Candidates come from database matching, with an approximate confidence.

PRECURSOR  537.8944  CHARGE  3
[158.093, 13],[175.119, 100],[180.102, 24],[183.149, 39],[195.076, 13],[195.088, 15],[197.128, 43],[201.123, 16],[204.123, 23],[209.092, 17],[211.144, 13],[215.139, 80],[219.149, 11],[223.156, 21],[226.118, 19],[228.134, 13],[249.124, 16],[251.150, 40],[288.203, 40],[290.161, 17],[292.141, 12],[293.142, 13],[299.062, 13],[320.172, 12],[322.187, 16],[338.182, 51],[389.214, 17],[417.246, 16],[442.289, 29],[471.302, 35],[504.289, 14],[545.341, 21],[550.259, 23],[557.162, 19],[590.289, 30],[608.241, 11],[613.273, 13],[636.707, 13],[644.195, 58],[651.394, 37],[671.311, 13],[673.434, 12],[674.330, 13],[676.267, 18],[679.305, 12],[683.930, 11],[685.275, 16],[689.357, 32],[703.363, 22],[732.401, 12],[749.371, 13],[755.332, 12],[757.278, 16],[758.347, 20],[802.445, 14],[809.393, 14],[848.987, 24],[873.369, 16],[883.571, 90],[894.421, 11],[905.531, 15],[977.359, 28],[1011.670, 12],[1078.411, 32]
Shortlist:
1. ELPGHTGYLSC[Carbamidomethyl]C[Cysteinyl]R, probability 0.90
Modified residues: carbamidomethylation on C11 and cysteinylation on C12 | Elemental formula: C65H102N20O22S3 | Theoretical neutral mass: 1610.6640 Da | Precursor mass error: -1.6 ppm | Share of listed intensity explained: 28% | Bond coverage: 8 of 12 | Neutral mass: 1610.661 Da
Explained peaks: y1-NH3 158.093, y1 175.119, a2 215.139, int PGH 292.141, y3 557.162, y9²⁺ 608.241, int PGHTGY 613.273, y4 644.195, b7-H2O 674.330, y11-H2O²⁺ 676.267, y11²⁺ 685.275, y5 757.278, y7 977.359, y8 1078.411

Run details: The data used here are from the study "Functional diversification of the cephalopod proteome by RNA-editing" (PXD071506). The study covers Homo sapiens and Doryteuthis pealeii. Protease for the digest: trypsin. Acquisition details: instrument Orbitrap Exploris 480, fragmentation HCD.